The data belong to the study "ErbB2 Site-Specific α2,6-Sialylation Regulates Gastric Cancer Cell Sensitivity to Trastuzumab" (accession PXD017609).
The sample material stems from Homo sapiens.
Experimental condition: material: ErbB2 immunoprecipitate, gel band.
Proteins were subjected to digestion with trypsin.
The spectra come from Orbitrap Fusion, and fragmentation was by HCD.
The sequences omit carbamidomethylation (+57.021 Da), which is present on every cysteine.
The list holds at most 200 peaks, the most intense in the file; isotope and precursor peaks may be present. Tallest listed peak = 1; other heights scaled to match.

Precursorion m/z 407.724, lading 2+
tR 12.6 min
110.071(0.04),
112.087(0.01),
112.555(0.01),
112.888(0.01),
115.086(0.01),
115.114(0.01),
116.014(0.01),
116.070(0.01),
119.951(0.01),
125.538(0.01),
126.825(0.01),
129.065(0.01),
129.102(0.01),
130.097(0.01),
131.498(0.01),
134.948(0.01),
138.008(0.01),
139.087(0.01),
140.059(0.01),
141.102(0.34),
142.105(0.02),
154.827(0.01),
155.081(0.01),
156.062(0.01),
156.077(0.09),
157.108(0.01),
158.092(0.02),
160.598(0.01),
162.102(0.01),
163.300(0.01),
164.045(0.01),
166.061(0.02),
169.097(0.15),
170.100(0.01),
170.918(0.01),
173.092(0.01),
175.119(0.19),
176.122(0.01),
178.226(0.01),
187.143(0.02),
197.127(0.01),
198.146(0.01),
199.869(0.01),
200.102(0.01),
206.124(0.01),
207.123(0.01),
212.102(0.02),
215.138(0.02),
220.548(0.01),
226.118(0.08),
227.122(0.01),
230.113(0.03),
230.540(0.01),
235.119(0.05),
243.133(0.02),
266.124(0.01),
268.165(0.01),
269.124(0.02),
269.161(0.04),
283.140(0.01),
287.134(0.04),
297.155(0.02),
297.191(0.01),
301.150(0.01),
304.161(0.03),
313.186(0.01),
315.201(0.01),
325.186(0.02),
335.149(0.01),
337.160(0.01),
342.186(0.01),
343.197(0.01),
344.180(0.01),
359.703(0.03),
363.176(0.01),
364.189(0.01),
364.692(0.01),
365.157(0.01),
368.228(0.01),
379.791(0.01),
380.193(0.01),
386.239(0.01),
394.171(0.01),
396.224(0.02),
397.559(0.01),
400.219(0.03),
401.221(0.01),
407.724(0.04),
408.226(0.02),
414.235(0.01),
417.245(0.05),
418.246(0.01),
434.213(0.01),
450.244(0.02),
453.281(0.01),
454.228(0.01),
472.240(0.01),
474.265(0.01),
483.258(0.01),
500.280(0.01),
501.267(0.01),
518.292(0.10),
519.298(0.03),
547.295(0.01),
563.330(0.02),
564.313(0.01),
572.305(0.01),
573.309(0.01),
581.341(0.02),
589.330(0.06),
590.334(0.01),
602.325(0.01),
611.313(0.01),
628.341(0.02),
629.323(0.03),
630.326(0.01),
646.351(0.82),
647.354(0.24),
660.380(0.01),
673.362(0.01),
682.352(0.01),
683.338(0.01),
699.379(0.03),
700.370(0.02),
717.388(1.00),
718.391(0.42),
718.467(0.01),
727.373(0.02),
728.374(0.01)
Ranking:
#1 PAGATLER - 90%
Mods: none
Cleavages seen: 7 of 7
Stretches of unproven order: none
Peak identities:
immonium R-NH3: 112.087
internal AG: 129.065
a2+: 141.102
a2+ M+1: 142.105
internal AT-H2O: 155.081
y1-H2O+: 157.108
y1-NH3+: 158.092
b2+: 169.097
b2+ M+1: 170.100
internal AT: 173.092
y1+: 175.119
y1+ M+1: 176.122
internal TL-CO: 187.143
internal TL-H2O: 197.127
internal AGA: 200.102
internal GAT-H2O: 212.102
internal TL: 215.138
b3+: 226.118
b3+ M+1: 227.122
internal GAT: 230.113
internal LE: 243.133
a4+: 269.161
y2-NH3+: 287.134
b4+: 297.155
internal AGAT: 301.150
y2+: 304.161
internal GATL: 343.197
internal TLE: 344.180
b5-H2O+: 380.193
y3-NH3+: 400.219
y3-NH3+ M+1: 401.221
precursor++: 407.724
precursor++ M+1: 408.226
y3+: 417.245
y3+ M+1: 418.246
y4-H2O+: 500.280
y4-NH3+: 501.267
y4+: 518.292
y4+ M+1: 519.298
y5-NH3+: 572.305
y5+: 589.330
y5+ M+1: 590.334
y6-H2O+: 628.341
y6-NH3+: 629.323
y6-NH3+ M+1: 630.326
y6+: 646.351
y6+ M+1: 647.354
y7-H2O+: 699.379
y7+: 717.388
y7+ M+1: 718.391